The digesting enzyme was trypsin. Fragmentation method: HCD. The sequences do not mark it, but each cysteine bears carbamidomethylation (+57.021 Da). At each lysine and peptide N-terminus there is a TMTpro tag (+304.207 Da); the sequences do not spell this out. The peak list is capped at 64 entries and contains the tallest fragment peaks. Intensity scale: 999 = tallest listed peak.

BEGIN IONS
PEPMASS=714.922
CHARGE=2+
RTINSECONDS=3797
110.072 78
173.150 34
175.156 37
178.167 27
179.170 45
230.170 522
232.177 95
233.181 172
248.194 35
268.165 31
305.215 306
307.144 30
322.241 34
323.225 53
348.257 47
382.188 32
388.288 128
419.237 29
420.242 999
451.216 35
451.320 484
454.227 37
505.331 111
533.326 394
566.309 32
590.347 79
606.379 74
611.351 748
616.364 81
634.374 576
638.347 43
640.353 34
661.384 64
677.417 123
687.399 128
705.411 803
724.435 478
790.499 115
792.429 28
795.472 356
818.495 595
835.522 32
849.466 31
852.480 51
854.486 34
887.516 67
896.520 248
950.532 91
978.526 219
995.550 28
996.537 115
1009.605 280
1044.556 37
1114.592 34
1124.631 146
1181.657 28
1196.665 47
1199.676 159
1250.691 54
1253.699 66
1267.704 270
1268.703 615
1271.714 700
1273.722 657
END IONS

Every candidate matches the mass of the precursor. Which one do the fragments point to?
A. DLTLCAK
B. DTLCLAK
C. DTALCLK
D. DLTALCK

DLTALCK, option D. Matching b and y ions: 8 for A, 6 for B, 6 for C and 12 for D.

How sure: 99%
Explained peaks:
m/z 305.215: whole tag
m/z 420.242: b1+
m/z 451.320: y1+
m/z 505.331: a2+
m/z 533.326: b2+
m/z 606.379: a3+
m/z 611.351: y2+
m/z 616.364: b3-H2O+
m/z 634.374: b3+
m/z 677.417: a4+
m/z 687.399: b4-H2O+
m/z 705.411: b4+
m/z 724.435: y3+
m/z 790.499: a5+
m/z 795.472: y4+
m/z 818.495: b5+
m/z 896.520: y5+
m/z 950.532: a6+
m/z 978.526: b6+
m/z 1009.605: y6+